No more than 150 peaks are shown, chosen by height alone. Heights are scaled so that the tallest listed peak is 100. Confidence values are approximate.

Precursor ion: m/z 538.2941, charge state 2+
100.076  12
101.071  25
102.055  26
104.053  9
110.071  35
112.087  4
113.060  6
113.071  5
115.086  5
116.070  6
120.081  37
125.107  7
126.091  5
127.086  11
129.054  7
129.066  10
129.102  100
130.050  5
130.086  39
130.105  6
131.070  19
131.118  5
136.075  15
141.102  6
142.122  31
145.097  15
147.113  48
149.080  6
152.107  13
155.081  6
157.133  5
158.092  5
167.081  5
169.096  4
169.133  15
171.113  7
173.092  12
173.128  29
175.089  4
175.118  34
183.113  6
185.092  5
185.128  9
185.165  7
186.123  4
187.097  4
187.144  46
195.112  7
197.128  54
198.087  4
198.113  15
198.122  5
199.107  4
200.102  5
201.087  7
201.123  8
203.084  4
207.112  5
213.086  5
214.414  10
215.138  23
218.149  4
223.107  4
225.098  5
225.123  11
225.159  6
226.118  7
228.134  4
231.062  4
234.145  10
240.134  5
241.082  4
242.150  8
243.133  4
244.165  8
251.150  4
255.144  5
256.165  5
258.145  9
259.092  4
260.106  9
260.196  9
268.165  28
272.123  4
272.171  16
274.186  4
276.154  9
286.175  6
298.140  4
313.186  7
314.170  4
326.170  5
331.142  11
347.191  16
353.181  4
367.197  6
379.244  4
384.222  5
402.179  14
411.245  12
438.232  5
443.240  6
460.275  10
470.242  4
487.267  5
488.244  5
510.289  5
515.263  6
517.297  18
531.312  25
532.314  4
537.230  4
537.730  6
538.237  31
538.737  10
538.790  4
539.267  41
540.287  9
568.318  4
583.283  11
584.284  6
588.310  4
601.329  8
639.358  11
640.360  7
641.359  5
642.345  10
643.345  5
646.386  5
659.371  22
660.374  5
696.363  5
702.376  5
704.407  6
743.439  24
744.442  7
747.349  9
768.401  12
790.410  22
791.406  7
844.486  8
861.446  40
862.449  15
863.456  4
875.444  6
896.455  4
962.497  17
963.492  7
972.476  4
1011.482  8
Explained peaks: 147.113 is y1 +K, 276.154 is y2 +E, 347.191 is y3 +A, 460.275 is y4 +L, 531.312 is y5 +A, 659.371 is y6 +Q, 790.410 is y7 +M, 861.446 is y8 +A, 962.497 is y9 +T, 215.138 is b2 +LT, 286.175 is b3 +A, 129.102 is y1-H2O, 130.086 is y1-NH3, 258.145 is y2-H2O, 642.345 is y6-NH3, 197.128 is b2-H2O, 268.165 is b3-H2O, 187.144 is a2, 256.165 is int. ALA, 313.186 is int. QAL, 314.170 is int. LAE, 331.142 is int. AMQ, 384.222 is int. QALA, 402.179 is int. AMQA, 101.071 is imm. Q, 102.055 is imm. E, 104.053 is imm. M, 130.105 is y1-H2O iso1, 532.314 is y5 iso1, 643.345 is y6-NH3 iso1, 660.374 is y6 iso1, 862.449 is y8 iso1, 863.456 is y8 iso2, 963.492 is y9 iso1
Top hit: LTAMQALAEK
Match confidence: near certain, 99%
Mods: none; Theoretical neutral mass: 1074.5743 Da; Precursor mass error: -0.6 ppm; Matched intensity: 40%; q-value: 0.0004; Measured neutral mass: 1074.574 Da

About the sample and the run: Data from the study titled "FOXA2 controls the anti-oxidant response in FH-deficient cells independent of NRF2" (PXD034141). Taxonomy: Mus musculus. Recorded for this sample: strain: Fh1fl/fl cell line; material: cells; genotype: wild type (Fh1 floxed); time: 48 hours culture; extract: RIME immunoprecipitation, on-bead tryptic digest. Proteolytic enzyme: trypsin. Tandem mass spectra were obtained on Q Exactive HF by means of HCD fragmentation.